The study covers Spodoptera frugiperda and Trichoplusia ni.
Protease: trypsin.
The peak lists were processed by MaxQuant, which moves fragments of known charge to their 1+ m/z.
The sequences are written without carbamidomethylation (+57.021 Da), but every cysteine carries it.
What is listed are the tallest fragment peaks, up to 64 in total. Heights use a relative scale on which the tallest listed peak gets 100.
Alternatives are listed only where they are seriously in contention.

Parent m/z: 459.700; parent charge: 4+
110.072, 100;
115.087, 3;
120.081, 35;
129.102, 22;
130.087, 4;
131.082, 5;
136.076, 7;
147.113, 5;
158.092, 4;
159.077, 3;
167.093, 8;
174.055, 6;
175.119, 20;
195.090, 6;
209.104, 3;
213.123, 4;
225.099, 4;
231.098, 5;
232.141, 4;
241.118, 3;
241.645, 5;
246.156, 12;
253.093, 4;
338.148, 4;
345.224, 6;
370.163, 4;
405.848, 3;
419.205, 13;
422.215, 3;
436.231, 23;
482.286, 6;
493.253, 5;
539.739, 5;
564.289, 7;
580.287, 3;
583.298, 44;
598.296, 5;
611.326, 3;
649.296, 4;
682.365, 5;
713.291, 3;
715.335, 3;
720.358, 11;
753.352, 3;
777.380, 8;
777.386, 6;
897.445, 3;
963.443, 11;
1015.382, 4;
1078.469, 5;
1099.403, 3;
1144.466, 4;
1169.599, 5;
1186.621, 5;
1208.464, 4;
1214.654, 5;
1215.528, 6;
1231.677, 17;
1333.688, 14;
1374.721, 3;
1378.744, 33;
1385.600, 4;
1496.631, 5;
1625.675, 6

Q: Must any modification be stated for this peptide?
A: Reportable modification: yes; oxidation on M4 and oxidation to kynurenine on W13.

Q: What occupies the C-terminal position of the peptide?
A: R, arginine.

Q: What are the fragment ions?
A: 175.119 is y1 +R, 246.156 is y2 +A, 436.231 is y3 +W[Trp->Kynurenin], 583.298 is y4 +F, 720.358 is y5 +H, 777.380 is y6 +G, 963.443 is y8 +GE, 1078.469 is y9 +D, 539.739 is y9^2+, 1215.528 is y10 +H, 405.848 is y10^3+, 158.092 is y1-17, 419.205 is y3-17, 1385.600 is y12-64, 241.118 is b2-17, 370.163 is b3-17, 1099.403 is b10-17, 225.099 is internal SH, 253.093 is internal HD, 338.148 is internal FW[Trp->Kynurenin], 110.072 is immonium H, 120.081 is immonium F

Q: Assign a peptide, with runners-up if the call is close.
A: KEEM[Oxidation]SHDGEGHFW[Trp->Kynurenin]AR (prob. 90%)

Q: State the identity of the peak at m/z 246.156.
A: Ion: y2. m/z: 246.156. Corresponds to the last 2 residues (AR), charge 1+.

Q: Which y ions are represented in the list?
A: y1, y2, y3, y4, y5, y6, y8, y9 and y10.

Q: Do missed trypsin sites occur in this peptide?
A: Yes; the enzyme missed 1, after K1.

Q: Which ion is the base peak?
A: The signal at m/z 110.072 corresponds to immonium H, namely the immonium ion of histidine.